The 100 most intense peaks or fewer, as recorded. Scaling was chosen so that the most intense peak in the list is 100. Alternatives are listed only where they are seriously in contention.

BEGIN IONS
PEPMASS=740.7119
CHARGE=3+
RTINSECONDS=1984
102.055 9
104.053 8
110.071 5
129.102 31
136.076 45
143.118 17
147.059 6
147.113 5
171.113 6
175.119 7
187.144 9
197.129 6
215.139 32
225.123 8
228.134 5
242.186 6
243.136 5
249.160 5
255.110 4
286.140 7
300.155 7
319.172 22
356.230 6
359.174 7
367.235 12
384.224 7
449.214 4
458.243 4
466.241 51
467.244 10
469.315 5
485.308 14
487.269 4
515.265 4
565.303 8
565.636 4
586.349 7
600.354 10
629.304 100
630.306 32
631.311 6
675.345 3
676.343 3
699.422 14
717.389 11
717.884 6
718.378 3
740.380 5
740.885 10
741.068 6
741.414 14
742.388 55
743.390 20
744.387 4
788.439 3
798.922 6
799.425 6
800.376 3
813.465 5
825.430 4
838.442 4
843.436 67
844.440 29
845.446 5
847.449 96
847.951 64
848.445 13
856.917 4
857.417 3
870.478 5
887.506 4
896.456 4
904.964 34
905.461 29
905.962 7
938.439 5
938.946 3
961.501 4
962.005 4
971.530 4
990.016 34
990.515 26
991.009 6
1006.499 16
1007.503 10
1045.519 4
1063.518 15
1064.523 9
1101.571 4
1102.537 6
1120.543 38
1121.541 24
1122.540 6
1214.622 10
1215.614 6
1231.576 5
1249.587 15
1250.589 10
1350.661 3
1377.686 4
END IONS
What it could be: {"IKNLMVNGTEGGYTLYFGSR": 0.99}
Modifications: none | Calculated mass: 2219.1045 Da | Share of listed intensity explained: 56% | Cleavages seen: 16 of 19 | Source protein: Aconitate hydratase (Amuc_0904, B2UQK1) | Residues: 737-756 | Species: Akkermansia muciniphila | Measured neutral mass: 2219.114 Da
Labelled peaks: 629.304 (y5); 843.436 (y7); 742.388 (y6); 466.241 (y4); 136.076 (Y immonium); 1120.543 (y10); 215.139 (internal-TL); 630.306 (y5 M+1); 844.440 (y7 M+1); 1121.541 (y10 M+1); 319.172 (y3); 743.390 (y6 M+1); 1006.499 (y8); 1063.518 (y9); 1249.587 (y11); 699.422 (b6); 1007.503 (y8 M+1); 1250.589 (y11 M+1); 600.354 (b5); 1214.622 (b12); 467.244 (y4 M+1); 102.055 (E immonium); 1064.523 (y9 M+1); 187.144 (internal-TL-CO); 104.053 (M immonium); 175.119 (y1); 359.174 (internal-NLM); 242.186 (b2); 1122.540 (y10 M+2); 631.311 (y5 M+2); 197.129 (internal-TL-H2O); 356.230 (b3); 1102.537 (y10-H2O); 813.465 (b7); 228.134 (internal-NL); 1231.576 (y11-H2O); 845.446 (y7 M+2); 469.315 (b4); 744.387 (y6 M+2); 1377.686 (b13); 825.430 (y7-H2O); 449.214 (y4-NH3); 487.269 (internal-KNLM); 1045.519 (y9-H2O); 458.243 (internal-NLMV); 971.530 (b9)

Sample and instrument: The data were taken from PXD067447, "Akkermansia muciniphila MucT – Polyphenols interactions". Organism of origin: Akkermansia muciniphila ATCC BAA-835. The peptides result from digestion with trypsin. Instrument: Orbitrap Exploris 480 (fragmentation by HCD).